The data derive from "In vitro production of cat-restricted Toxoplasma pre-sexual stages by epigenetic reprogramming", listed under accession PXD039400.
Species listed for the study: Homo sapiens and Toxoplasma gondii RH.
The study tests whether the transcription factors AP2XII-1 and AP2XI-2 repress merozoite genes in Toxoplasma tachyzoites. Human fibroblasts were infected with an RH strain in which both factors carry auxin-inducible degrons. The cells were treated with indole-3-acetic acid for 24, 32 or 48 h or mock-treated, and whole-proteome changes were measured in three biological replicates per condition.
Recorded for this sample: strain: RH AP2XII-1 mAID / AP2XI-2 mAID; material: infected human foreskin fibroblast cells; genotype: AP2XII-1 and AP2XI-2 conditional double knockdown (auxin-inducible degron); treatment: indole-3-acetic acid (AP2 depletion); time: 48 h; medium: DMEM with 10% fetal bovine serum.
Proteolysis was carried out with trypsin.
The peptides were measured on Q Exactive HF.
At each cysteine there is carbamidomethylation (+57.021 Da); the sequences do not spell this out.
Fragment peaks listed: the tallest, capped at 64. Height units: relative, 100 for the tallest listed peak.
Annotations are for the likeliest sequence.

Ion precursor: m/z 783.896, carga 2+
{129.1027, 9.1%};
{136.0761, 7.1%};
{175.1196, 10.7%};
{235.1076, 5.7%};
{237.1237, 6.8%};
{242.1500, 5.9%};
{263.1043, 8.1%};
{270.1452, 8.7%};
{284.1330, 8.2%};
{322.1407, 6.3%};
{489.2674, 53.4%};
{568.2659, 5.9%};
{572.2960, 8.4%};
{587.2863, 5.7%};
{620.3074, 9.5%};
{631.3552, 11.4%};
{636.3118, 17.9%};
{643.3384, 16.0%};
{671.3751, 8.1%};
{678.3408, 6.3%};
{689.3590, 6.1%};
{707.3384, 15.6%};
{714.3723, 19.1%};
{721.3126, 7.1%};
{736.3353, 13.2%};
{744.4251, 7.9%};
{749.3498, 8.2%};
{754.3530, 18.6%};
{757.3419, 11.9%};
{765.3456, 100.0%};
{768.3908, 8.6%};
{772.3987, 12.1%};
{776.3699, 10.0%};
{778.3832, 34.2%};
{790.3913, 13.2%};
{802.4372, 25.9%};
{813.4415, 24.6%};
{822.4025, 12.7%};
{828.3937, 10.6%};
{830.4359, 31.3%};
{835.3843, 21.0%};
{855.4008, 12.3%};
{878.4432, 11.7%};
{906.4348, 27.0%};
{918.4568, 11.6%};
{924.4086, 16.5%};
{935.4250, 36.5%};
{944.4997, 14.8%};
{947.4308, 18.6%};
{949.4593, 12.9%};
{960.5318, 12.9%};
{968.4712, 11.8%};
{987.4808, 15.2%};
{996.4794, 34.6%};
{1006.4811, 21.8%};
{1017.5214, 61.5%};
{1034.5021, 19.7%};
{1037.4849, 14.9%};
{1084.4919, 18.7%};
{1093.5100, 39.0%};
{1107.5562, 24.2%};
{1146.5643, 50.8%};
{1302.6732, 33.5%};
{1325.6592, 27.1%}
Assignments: [(136.0761, "Imm-Y"), (175.1196, "y1"), (237.1237, "a2"), (322.1407, "b3"), (689.3590, "y6"), (772.3987, "y7-H2O"), (790.3913, "y7"), (1006.4811, "b10"), (1017.5214, "y10"), (1146.5643, "y11"), (1302.6732, "y13")]
Rank 1: TYGVEGGLTQLASDR
Certainty: 99%
Other possibilities: none
PTMs: none
Calculated monoisotopic mass: 1565.7686 Da
Backbone bonds with an ion: 8 of 14